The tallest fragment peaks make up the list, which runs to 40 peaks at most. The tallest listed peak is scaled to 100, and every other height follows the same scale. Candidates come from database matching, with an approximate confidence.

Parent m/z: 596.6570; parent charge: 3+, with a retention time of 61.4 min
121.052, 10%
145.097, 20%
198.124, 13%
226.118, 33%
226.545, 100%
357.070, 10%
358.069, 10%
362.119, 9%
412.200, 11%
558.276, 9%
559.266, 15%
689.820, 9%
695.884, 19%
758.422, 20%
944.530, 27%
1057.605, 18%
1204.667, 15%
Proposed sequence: ATPQWFISVNKNNLR
Posterior probability: 90%
Other possibilities: none
Chemical formula: C81H126N24O22
Theoretical neutral mass: 1786.9479 Da
Precursor error: +0.7 ppm
Intensity explained: 38%
Backbone bonds with an ion: 5 of 14
Taxon: Fervidobacterium gondwanense
Precursor neutral mass: 1786.949 Da
Interpreted peaks:
121.052, 10% ?
145.097, 20% a2
198.124, 13% ?
226.118, 33% ?
226.545, 100% ?
357.070, 10% ?
358.069, 10% ?
362.119, 9% ?
412.200, 11% ?
558.276, 9% ?
559.266, 15% int(PQWF)
689.820, 9% ?
695.884, 19% y11++
758.422, 20% y6
944.530, 27% y8
1057.605, 18% y9
1204.667, 15% y10

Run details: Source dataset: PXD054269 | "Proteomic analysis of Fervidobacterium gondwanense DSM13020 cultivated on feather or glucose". Sample species: Fervidobacterium gondwanense DSM 13020. The sample: strain: DSM 13020; genome: CP126501. Digestion enzyme: trypsin. Spectra were acquired on Orbitrap Exploris 480.